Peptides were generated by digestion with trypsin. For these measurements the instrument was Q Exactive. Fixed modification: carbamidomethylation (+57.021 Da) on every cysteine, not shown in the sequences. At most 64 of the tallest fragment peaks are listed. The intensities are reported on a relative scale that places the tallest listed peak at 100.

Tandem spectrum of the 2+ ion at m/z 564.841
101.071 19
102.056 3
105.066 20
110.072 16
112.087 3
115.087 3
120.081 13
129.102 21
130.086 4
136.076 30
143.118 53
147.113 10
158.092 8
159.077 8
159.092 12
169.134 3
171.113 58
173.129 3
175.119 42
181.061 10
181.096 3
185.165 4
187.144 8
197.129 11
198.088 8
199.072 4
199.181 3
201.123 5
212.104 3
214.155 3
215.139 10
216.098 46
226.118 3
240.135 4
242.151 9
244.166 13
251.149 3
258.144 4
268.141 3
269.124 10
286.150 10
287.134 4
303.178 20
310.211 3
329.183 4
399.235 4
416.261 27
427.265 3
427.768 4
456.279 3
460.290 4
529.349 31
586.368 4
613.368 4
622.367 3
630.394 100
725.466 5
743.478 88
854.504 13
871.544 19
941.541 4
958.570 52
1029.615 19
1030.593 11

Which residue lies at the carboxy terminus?
Arginine, i.e. R.

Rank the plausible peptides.
  VASQLTLLQR | 0.99

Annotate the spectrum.
101.071 imm. Q, 112.087 imm. R-NH3, 143.118 a2, 158.092 y1-NH3, 159.077 int(AS), 171.113 b2, 175.119 y1, 187.144 int(LT-CO), 197.129 int(LT-H2O), 198.088 int(SQ-H2O), 214.155 int(QL-CO), 215.139 int(LT), 216.098 int(SQ), 240.135 b3-H2O, 242.151 int(QL), 258.144 b3, 269.124 int(ASQ-H2O), 286.150 y2-NH3, 287.134 int(ASQ), 303.178 y2, 329.183 int(SQL), 399.235 y3-NH3, 416.261 y3, 427.265 y7-H2O^2+, 456.279 int(QLTL), 529.349 y4, 613.368 y5-NH3, 630.394 y5, 725.466 y6-H2O, 743.478 y6, 854.504 y7-NH3, 871.544 y7, 941.541 y8-NH3, 958.570 y8, 1029.615 y9